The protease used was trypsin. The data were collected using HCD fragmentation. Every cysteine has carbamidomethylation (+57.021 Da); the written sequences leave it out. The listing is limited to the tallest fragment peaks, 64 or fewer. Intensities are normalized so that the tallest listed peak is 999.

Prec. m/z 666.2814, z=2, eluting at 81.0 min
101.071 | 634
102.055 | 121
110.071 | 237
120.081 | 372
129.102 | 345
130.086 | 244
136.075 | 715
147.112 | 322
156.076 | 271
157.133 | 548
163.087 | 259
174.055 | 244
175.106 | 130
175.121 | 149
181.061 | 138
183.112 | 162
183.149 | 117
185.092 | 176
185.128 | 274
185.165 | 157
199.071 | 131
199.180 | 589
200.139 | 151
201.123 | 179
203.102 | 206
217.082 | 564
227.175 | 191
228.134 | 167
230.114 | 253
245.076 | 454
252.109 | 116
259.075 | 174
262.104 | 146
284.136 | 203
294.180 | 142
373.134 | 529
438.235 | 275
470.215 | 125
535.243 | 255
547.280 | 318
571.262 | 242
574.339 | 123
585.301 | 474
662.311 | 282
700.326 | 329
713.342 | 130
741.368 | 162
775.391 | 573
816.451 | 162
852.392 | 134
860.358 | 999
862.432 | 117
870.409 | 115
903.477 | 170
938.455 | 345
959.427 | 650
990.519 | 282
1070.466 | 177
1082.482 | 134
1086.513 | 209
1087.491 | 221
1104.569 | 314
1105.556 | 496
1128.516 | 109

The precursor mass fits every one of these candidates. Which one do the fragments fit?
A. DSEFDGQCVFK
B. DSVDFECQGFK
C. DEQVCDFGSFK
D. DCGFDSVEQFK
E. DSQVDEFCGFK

C, that is, DEQVCDFGSFK.

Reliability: 0.99
Matched peaks: {"y1": 147.11, "y2": 294.18, "y4": 438.24, "y5": 585.30, "y6": 700.33, "y7": 860.36, "y8": 959.43, "y9": 1087.49, "b2": 245.08, "b3": 373.13, "y1-H2O": 129.10, "y1-NH3": 130.09, "y9-NH3": 1070.47, "y9-H2O^2": 535.24, "a2": 217.08, "imm(Q)": 101.07, "imm(E)": 102.06, "imm(F)": 120.08}